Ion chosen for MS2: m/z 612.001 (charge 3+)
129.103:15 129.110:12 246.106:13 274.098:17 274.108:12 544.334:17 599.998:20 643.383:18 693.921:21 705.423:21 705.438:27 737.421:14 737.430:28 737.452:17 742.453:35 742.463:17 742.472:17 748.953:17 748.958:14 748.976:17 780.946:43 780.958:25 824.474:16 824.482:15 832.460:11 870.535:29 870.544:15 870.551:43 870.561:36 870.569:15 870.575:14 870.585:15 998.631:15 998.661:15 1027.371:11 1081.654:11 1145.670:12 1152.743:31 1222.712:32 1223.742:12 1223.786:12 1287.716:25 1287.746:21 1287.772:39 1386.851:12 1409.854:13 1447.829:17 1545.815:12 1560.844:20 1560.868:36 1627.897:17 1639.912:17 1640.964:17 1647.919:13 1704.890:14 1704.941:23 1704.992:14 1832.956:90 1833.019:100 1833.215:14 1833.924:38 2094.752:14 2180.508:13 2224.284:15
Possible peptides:
1. (ac)-SGSSSVAAM(ox)KKVVQQLR (prob. 99%)
Modifications: acetylation on the N-terminus and oxidation on M9
Chemical formula: C76H136N24O26S
Explained intensity: 33%
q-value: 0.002
Species: Homo sapiens
Measured neutral mass: 1832.981 Da
Order not fixed by the main ion series: Q14-R17
Peak labels:
mz,ion
129.110,imm(R)
246.106,a3
274.108,b3
544.334,y4
643.383,y5
693.921,y12^2
705.438,y13-CH4SO^2
737.430,y13^2
742.453,y6
748.953,y14-CH4SO^2
780.946,y14^2
824.474,y15^2
870.551,y7
998.661,y8
1145.670,y9
1223.742,y11-CH4SO
1287.746,y11
1386.851,y12
1409.854,y13-CH4SO
1560.868,y14
1647.919,y15
1704.941,y16

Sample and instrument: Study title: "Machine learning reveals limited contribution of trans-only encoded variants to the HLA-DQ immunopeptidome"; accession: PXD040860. The specimen is from Homo sapiens. Sample details: run type: fraction series; strain: IHW09043; material: HLA-homozygous B lymphoblastoid cells; medium: RPMI with 15% fetal bovine serum and sodium pyruvate; extract: HLA-DQ-bound peptides (SPVL3 antibody affinity eluate); fraction: RP-HPLC fraction 23. Take into account that no protease digestion was applied to these peptides. MS used: TripleTOF 5600.